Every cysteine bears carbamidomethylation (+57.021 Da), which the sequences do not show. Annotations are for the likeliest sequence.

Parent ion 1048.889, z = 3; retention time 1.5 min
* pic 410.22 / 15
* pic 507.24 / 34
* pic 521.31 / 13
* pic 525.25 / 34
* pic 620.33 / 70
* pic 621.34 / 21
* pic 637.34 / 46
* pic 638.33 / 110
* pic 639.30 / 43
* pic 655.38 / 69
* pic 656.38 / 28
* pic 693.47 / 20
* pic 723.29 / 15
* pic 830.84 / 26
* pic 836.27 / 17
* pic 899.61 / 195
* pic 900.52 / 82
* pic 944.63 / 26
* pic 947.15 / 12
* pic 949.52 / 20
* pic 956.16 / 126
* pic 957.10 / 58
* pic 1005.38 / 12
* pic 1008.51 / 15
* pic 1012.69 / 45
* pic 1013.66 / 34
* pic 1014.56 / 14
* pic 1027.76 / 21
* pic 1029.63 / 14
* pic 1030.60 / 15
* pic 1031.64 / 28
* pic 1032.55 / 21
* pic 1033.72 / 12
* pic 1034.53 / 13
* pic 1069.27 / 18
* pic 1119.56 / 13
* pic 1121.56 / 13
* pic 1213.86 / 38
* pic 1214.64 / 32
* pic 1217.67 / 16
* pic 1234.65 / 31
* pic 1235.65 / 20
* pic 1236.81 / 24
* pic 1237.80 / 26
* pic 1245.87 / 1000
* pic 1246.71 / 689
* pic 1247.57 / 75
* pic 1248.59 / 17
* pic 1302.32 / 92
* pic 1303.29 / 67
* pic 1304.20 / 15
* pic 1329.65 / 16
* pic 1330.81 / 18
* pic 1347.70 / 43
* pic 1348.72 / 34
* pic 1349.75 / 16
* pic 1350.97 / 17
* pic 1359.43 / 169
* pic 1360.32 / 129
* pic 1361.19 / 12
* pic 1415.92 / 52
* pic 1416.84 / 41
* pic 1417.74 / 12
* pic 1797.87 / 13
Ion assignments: 525.25 = b6-17; 637.34 = b7-18; 638.33 = b7-17; 639.30 = b7-17 isotope; 655.38 = b7; 656.38 = b7 isotope; 899.61 = y16^2; 949.52 = y8; 956.16 = y17^2; 1012.69 = y18^2; 1234.65 = b12; 1235.65 = b12 isotope; 1236.81 = y22-18^2; 1245.87 = y22^2; 1302.32 = y23^2; 1359.43 = y24^2; 1415.92 = y25^2; 1797.87 = y16
Possible sequences:
- GGTVLNIPQQLILPDTVHEGIIINSAEM[Oxidation]R | near certain, 99%
Theoretical neutral mass: 3143.6649 Da
Share of listed intensity explained: 52%
Bond coverage: 8 of 28
Measured neutral mass: 3143.645 Da
Residues the ladder does not order: G1-V4, P8-L11, P14-I21, I22-R29

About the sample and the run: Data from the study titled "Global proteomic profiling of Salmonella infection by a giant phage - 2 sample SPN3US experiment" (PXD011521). Digestion enzyme: trypsin. MS used: LTQ Orbitrap Velos. MS2 resolution: low (0.5 m/z tolerance).